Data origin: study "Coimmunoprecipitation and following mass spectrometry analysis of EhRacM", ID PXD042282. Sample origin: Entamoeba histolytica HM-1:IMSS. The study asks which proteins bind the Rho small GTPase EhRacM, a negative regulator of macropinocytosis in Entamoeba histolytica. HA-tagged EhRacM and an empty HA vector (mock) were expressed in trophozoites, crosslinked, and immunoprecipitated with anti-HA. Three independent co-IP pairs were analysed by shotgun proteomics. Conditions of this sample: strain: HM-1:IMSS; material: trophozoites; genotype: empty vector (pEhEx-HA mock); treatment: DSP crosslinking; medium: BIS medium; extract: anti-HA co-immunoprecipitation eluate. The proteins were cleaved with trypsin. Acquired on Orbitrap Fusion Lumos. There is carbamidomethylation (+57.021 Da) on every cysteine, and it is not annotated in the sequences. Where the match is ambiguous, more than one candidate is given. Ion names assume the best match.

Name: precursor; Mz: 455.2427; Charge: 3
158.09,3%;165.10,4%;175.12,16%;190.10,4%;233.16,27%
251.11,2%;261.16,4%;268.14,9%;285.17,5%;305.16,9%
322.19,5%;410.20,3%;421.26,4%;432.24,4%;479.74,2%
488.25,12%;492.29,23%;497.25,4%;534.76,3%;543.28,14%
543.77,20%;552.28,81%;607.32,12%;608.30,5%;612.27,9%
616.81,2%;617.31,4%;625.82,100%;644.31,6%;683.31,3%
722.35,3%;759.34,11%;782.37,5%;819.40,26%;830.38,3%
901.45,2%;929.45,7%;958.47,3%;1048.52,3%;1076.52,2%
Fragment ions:
m/z 175.12: y1
m/z 322.19: y2
m/z 421.26: y3
m/z 492.29: y4
m/z 607.32: y5
m/z 722.35: y6
m/z 819.40: y7
m/z 410.20: y7++
m/z 488.25: y8++
m/z 552.28: y9++
m/z 625.82: y10++
m/z 261.16: b2
m/z 158.09: y1-NH3
m/z 305.16: y2-NH3
m/z 958.47: y8-NH3
m/z 479.74: y8-NH3++
m/z 543.28: y9-H2O++
m/z 543.77: y9-NH3++
m/z 616.81: y10-H2O++
m/z 617.31: y10-NH3++
m/z 233.16: a2
m/z 285.17: int QR
m/z 432.24: int FQR
m/z 497.25: int QRPD
Match: LFQRPDDAVFR (confident, 99%)
Mods: none
Molecular formula: C62H94N18O17
Calculated monoisotopic mass: 1362.7044 Da
Precursor error: +1.3 ppm
Bond coverage: 10 of 10
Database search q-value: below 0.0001
Observed mass: 1362.706 Da
Residues the ladder does not order: none